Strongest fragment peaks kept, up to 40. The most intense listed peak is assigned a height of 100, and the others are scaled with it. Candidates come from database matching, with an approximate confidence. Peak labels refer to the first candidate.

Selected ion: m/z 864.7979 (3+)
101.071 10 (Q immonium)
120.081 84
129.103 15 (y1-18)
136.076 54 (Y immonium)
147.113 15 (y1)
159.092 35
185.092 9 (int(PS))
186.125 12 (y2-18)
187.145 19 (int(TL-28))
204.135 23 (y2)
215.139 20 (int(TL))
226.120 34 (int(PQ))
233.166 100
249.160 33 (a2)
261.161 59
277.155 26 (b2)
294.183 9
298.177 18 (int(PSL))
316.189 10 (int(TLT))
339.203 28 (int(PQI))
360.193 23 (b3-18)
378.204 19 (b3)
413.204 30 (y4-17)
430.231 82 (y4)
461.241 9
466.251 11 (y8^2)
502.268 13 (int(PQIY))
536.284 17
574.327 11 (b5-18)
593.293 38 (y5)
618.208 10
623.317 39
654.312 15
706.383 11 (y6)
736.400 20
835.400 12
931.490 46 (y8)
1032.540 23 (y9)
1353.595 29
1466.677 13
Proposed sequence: IYTLTLAPSLDSATITPQIYPEGK
Confidence: strong, 90%
Competing matches: none in contention
Modifications: none; Elemental formula: C119H190N26O38; Error: -0.6 ppm; Explained intensity: 58%; Bonds covered: 9 of 23; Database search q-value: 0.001; Precursor neutral mass: 2591.372 Da

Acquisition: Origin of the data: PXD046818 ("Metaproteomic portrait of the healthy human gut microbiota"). Experimental condition: organism: human gut metagenome; material: feces; clinical group: healthy. Protease: trypsin. Instrument used: orbitrap. Fragmentation used: HCD.